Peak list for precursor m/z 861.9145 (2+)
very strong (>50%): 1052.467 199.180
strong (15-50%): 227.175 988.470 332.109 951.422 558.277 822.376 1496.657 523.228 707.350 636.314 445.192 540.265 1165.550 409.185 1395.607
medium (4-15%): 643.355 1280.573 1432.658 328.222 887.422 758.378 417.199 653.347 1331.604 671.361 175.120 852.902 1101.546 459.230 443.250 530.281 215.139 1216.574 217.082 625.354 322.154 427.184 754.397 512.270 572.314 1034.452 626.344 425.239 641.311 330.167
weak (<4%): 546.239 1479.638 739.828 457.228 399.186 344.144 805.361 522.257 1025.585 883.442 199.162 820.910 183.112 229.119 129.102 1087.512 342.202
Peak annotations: y1+ +R (175.120) | y2+ +M(+15.99) (322.154) | y3+ +S (409.185) | y4+ +N (523.228) | y5+ +L (636.314) | y6+ +A (707.350) | y7+ +D (822.376) | y8+ +E (951.422) | y9+ +T (1052.467) | y10+ +I (1165.550) | y11+ +D (1280.573) | y12+ +D (1395.607) | y13+ +T (1496.657) | b2+ +LL (227.175) | b3+ +T (328.222) | b4+ +D (443.250) | b5+ +D (558.277) | b6+ +I (671.361) | b10+ (1087.512) | y4-CH4SO+ (459.230) | y5-CH4SO+ (572.314) | y6-CH4SO+ (643.355) | y7-CH4SO+ (758.378) | y8-CH4SO+ (887.422) | y9-CH4SO+ (988.470) | y9-H2O+ (1034.452) | y10-CH4SO+ (1101.546) | y11-CH4SO+ (1216.574) | y12-CH4SO+ (1331.604) | y13-CH4SO+ (1432.658) | y13-NH3+ (1479.638) | y13-H2O++ (739.828) | b4-H2O+ (425.239) | b5-H2O+ (540.265) | b6-H2O+ (653.347) | b7-H2O+ (754.397) | b8-H2O+ (883.442) | a2+ (199.180) | a5+ (530.281) | p-H2O++ (852.902) | int. LT (215.139) | int. TD (217.082) | int. DI (229.119) | int. LTD (330.167) | int. TDD (332.109) | int. DDI (344.144) | int. LTDD (445.192)
Matches: {"LLTDDITEDALNSM(+15.99)R": 0.99}
Modified residues: oxidation on M14; Neutral mass: 1721.814 Da

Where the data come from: Experimental condition: organism: Synechococcus; treatment: cyanophage infection. The enzyme used for digestion was trypsin. Run on Q Exactive, fragmented with HCD.